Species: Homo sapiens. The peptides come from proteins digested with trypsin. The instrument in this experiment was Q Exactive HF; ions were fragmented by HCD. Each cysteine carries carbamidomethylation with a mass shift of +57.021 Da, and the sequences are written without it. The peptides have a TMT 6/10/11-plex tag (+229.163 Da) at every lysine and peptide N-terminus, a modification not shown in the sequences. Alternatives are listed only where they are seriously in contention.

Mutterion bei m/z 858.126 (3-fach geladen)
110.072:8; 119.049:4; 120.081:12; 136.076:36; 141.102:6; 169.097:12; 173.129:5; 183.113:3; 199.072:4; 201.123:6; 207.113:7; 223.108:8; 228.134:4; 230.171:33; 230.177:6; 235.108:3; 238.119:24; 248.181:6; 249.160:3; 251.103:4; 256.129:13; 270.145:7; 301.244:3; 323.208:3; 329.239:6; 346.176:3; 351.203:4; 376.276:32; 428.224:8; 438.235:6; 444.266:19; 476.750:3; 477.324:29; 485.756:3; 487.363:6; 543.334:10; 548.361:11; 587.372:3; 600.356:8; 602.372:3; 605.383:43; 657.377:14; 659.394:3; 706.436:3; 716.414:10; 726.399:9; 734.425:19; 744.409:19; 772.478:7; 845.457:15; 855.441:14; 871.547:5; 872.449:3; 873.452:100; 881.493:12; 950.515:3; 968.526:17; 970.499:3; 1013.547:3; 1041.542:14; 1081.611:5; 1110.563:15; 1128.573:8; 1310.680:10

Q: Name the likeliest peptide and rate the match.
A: VDVGGSEPASLSYLSFEGATK, secure, 99%

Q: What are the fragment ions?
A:
376.276: y1
477.324: y2
548.361: y3
605.383: y4
734.425: y5
881.493: y6
968.526: y7
1081.611: y8
329.239: b1
444.266: b2
543.334: b3
600.356: b4
657.377: b5
744.409: b6
873.452: b7
970.499: b8
1041.542: b9
1128.573: b10
587.372: y4-H2O
716.414: y5-H2O
950.515: y7-H2O
726.399: b6-H2O
855.441: b7-H2O
1110.563: b10-H2O
1310.680: b12-H2O
301.244: a1
845.457: a7
1013.547: a9
141.102: int. PA-CO
169.097: int. PA
173.129: int. SL-CO
183.113: int. SL-H2O
201.123: int. SL
207.113: int. SF-CO
223.108: int. SY-CO
235.108: int. SF
238.119: int. PAS-H2O
251.103: int. SY
256.129: int. PAS
120.081: imm F
136.076: imm Y
230.171: cleaved tag